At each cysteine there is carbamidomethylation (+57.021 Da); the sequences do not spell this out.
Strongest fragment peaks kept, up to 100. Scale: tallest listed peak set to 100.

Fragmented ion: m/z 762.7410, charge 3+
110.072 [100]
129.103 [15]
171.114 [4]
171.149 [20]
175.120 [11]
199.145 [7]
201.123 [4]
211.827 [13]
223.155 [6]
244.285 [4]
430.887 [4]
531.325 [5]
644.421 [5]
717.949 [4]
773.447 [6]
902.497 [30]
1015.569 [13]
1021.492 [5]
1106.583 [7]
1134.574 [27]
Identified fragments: y_1 +R at 175.120 | y_5 at 531.325 | y_6 +L at 644.421 | y_7 +E at 773.447 | y_8 +E at 902.497 | y_9 +I at 1015.569 | b_2 +VV at 199.145 | b_9 at 1021.492 | b_10 +I at 1134.574 | a_2 at 171.149 | a_10 at 1106.583 | VA internal at 171.114 | SI internal at 201.123 | H immonium at 110.072
Candidates:
* VVAEDRYTSIHIEELSVVAR (prob. 0.90)
Mods: none | Calculated monoisotopic mass: 2285.2016 Da | Mass error: -0.2 ppm | Share of listed intensity explained: 84% | Protein: DNA-directed RNA polymerase subunit beta (rpoB, Q0K606) | Position in protein: 828-847 | Protein's organism: Cupriavidus necator | Measured neutral mass: 2285.201 Da

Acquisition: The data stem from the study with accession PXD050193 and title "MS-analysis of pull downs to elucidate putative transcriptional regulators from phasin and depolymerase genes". Sample from Cupriavidus necator H16. Sample details: strain: Re2058/pCB113 (derived from H16); material: promoter pull-down eluate from crude protein extract; medium: mineral salts medium with canola oil and urea; treatment: promoter DNA pull-down. The peptides come from proteins digested with trypsin. The spectra were recorded on Q Exactive HF. Note that fragments of known charge are reported as if singly charged.